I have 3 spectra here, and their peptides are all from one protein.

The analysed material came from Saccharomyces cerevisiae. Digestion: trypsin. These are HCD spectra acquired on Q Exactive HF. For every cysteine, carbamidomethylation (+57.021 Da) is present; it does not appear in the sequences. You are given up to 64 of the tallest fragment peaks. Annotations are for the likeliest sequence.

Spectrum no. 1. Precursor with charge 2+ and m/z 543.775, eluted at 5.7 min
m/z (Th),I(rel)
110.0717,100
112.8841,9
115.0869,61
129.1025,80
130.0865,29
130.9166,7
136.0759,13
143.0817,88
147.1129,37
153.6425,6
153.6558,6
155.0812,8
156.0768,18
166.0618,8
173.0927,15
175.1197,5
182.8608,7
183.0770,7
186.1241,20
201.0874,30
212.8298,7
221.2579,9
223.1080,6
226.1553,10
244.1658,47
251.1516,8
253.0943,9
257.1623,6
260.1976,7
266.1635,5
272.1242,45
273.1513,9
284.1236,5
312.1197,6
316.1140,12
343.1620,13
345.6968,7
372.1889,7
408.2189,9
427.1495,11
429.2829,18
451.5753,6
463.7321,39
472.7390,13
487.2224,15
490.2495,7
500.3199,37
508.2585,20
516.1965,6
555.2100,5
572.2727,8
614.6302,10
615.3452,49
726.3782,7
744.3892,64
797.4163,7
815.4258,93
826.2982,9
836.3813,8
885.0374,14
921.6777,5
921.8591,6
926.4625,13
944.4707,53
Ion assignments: 147.1129 is y1 +K, 244.1658 is y2 +P, 429.2829 is y4 +GK, 500.3199 is y5 +A, 615.3452 is y6 +D, 744.3892 is y7 +E, 815.4258 is y8 +A, 408.2189 is y8++, 944.4707 is y9 +E, 472.7390 is y9++, 508.2585 is y10++ +A, 143.0817 is b2 +AA, 272.1242 is b3 +E, 343.1620 is b4 +A, 129.1025 is y1-H2O, 130.0865 is y1-NH3, 226.1553 is y2-H2O, 726.3782 is y7-H2O, 797.4163 is y8-H2O, 926.4625 is y9-H2O, 463.7321 is y9-H2O++, 115.0869 is a2, 173.0927 is int. AE-CO, 183.0770 is int. AE-H2O, 186.1241 is int. GK, 201.0874 is int. AE, 257.1623 is int. AGK, 316.1140 is int. AED, 372.1889 is int. DAGK
Top hit: AAEAEDAGKPK
Certainty: 99%

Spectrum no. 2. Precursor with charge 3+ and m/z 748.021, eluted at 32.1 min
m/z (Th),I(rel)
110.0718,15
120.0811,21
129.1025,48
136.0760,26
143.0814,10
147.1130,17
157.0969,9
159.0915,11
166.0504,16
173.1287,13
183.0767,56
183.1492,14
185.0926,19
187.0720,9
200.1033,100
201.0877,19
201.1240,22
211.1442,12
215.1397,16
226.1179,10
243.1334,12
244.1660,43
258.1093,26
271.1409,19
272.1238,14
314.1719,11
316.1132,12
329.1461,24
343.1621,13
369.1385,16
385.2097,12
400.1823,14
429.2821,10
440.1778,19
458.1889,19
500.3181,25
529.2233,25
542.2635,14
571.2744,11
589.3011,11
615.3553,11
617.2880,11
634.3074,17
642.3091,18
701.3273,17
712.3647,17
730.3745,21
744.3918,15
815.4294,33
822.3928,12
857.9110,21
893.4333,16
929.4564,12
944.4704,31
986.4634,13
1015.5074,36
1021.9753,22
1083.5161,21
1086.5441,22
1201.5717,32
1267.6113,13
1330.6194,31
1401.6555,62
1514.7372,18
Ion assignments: 147.1130 is y1 +K, 244.1660 is y2 +P, 429.2821 is y4 +GK, 500.3181 is y5 +A, 744.3918 is y7 +ED, 815.4294 is y8 +A, 944.4704 is y9 +E, 1015.5074 is y10 +A, 1086.5441 is y11 +A, 1201.5717 is y12 +D, 1330.6194 is y13 +E, 1401.6555 is y14 +A, 701.3273 is y14++, 1514.7372 is y15 +I, 822.3928 is y16++ +E, 857.9110 is y17++ +A, 893.4333 is y18++ +A, 986.4634 is y20++ +DA, 1021.9753 is y21++ +A, 200.1033 is b2 +AQ, 271.1409 is b3 +A, 129.1025 is y1-H2O, 183.0767 is b2-NH3, 369.1385 is b4-NH3, 440.1778 is b5-NH3, 143.0814 is int. AA, 187.0720 is int. AD, 201.0877 is int. AE, 215.1397 is int. EI-CO, 243.1334 is int. EI, 258.1093 is int. ADA, 272.1238 is int. AAE, 314.1719 is int. AEI, 316.1132 is int. AED, 329.1461 is int. ADAA, 343.1621 is int. AAAE, 385.2097 is int. AAEI
Top hit: AQADAAAEIAEDAAEAEDAGKPK
Certainty: 99%

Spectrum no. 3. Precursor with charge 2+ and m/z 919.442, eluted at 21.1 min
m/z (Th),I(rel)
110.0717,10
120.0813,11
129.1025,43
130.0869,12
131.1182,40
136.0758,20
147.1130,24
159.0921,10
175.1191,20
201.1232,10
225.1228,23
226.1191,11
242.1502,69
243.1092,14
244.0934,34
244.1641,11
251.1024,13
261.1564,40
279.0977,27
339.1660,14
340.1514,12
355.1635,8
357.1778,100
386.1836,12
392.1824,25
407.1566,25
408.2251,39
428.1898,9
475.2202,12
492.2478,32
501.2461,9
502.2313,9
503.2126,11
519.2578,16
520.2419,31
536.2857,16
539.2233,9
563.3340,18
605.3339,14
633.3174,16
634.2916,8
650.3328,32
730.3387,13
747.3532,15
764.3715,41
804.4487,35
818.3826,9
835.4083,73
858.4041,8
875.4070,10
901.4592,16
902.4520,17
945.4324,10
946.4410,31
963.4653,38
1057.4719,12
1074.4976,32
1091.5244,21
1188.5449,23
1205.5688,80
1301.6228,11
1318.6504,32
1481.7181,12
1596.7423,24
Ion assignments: 147.1130 is y1 +K, 261.1564 is y2 +N, 408.2251 is y3 +F, 536.2857 is y4 +Q, 650.3328 is y5 +N, 764.3715 is y6 +N, 835.4083 is y7 +A, 963.4653 is y8 +Q, 1091.5244 is y9 +Q, 1205.5688 is y10 +N, 1318.6504 is y11 +L, 1481.7181 is y12 +Y, 1596.7423 is y13 +D, 242.1502 is b2 +LQ, 357.1778 is b3 +D, 520.2419 is b4 +Y, 129.1025 is y1-H2O, 130.0869 is y1-NH3, 519.2578 is y4-NH3, 818.3826 is y7-NH3, 946.4410 is y8-NH3, 1074.4976 is y9-NH3, 1301.6228 is y11-NH3, 225.1228 is b2-NH3, 339.1660 is b3-H2O, 340.1514 is b3-NH3, 502.2313 is b4-H2O, 503.2126 is b4-NH3, 730.3387 is b6-NH3, 858.4041 is b7-NH3, 492.2478 is a4, 243.1092 is int. NQ, 244.0934 is int. QD, 251.1024 is int. DY-CO, 279.0977 is int. DY, 392.1824 is int. DYL, 407.1566 is int. QDY, 428.1898 is int. QANN, 120.0813 is imm. F, 136.0758 is imm. Y
Top hit: LQDYLNQQANNQFNK
Certainty: 99%

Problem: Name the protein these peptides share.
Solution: Suppressor protein STM1 (STM1, P39015).

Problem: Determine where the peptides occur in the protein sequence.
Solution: AQADAAAEIAEDAAEAEDAGKPK (123-145), AAEAEDAGKPK (135-145), LQDYLNQQANNQFNK (151-165).

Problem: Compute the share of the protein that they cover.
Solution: The sequence coverage is 38 of 273 residues, equal to 14%.